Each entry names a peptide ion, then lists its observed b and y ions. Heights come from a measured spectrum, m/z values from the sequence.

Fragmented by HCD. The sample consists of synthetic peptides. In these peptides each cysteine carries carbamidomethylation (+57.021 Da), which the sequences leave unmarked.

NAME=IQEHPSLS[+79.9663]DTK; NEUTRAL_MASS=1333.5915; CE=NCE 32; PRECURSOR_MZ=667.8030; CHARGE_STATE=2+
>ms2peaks
147.113;25 [y1]  242.150;33 [b2]  248.160;100 [y2]
371.193;19 [b3]  508.251;49 [b4]  605.304;4 [b5]
692.336;3 [b6]  805.420;4 [b7]  827.355;13 [y7]

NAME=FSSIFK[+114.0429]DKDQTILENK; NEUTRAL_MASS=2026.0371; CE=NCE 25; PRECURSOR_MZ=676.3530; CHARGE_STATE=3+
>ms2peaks
147.113;15 [y1]  235.108;25 [b2]  261.156;29 [y2]
322.140;5 [b3]  390.198;6 [y3]  503.282;22 [y4]
616.366;13 [y5]  717.414;11 [y6]  723.383;20 [y11++]
796.918;59 [y12++]  845.473;10 [y7]  853.460;32 [y13++]
896.976;100 [y14++]  940.492;50 [y15++]  940.973;51 [b15++]

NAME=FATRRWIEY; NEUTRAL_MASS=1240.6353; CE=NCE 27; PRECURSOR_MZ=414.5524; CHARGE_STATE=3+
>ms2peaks
182.081;46 [y1]  219.113;4 [b2]  316.685;5 [b5++]
409.725;11 [b6++]  466.267;30 [b7++]  512.272;30 [y7++]
530.788;80 [b8++]  547.791;100 [y8++]

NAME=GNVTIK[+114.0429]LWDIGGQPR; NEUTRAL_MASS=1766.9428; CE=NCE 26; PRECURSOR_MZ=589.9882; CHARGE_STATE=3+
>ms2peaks
172.072;39 [b2]  271.140;16 [b3]  272.172;10 [y2]
314.182;8 [y6++]  372.188;10 [b4]  400.230;2 [y3]
457.252;18 [y4]  464.735;5 [y8++]  485.272;5 [b5]
513.790;2 [b8++]  514.273;100 [y5]  521.277;1 [y9++]
571.304;5 [b9++]  627.357;30 [y6]  627.846;1 [b10++]
642.346;34 [y10++]  698.888;20 [y11++]  727.410;5 [b6]
742.384;39 [y7]  749.412;29 [y12++]  798.946;8 [y13++]
840.494;9 [b7]  928.464;17 [y8]  1026.573;2 [b8]
1041.548;10 [y9]  1141.600;8 [b9]  1283.686;2 [y10]

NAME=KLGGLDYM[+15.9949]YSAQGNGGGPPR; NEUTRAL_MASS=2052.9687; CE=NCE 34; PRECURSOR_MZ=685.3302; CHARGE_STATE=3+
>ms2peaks
175.119;47 [y1]  242.186;4 [b2]  272.172;8 [y2]
369.224;17 [y3]  426.246;12 [y4]  447.723;10 [b8++]
469.313;5 [b5]  483.267;23 [y5]  540.289;38 [y6]
584.340;25 [b6]  654.332;24 [y7]  711.353;100 [y8]
747.404;39 [b7]  839.412;45 [y9]  891.909;5 [b18++]
894.439;35 [b8]  910.449;29 [y10]  997.481;16 [y11]
1057.502;9 [b9]  1160.544;6 [y12]  1215.571;5 [b11]

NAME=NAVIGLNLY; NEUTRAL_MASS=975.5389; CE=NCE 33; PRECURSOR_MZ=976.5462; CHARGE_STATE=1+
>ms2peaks
186.087;21 [b2]  285.156;100 [b3]  295.165;4 [y2]
398.240;46 [b4]  409.208;3 [y3]  455.261;25 [b5]
568.345;9 [b6]  682.388;7 [b7]  692.398;4 [y6]
795.472;10 [b8]

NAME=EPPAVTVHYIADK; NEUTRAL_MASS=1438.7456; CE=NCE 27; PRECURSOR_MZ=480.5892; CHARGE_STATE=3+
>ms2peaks
147.113;5 [y1]  227.103;1 [b2]  262.140;3 [y2]
333.177;4 [y3]  373.695;11 [y6++]  423.229;3 [y7++]
446.261;4 [y4]  473.753;24 [y8++]  523.287;18 [y9++]
558.806;25 [y10++]  607.332;100 [y11++]  609.324;9 [y5]
746.383;12 [y6]  845.452;5 [y7]  946.499;13 [y8]
1045.568;6 [y9]  1116.605;3 [y10]

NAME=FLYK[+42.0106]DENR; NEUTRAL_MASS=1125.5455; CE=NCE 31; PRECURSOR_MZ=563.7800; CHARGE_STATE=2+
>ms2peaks
175.119;4 [y1]  261.160;20 [b2]  289.162;9 [y2]
352.172;3 [y5++]  418.204;12 [y3]  424.223;1 [b3]
433.704;24 [y6++]  490.246;4 [y7++]  533.231;31 [y4]
703.337;42 [y5]  866.400;100 [y6]  979.484;10 [y7]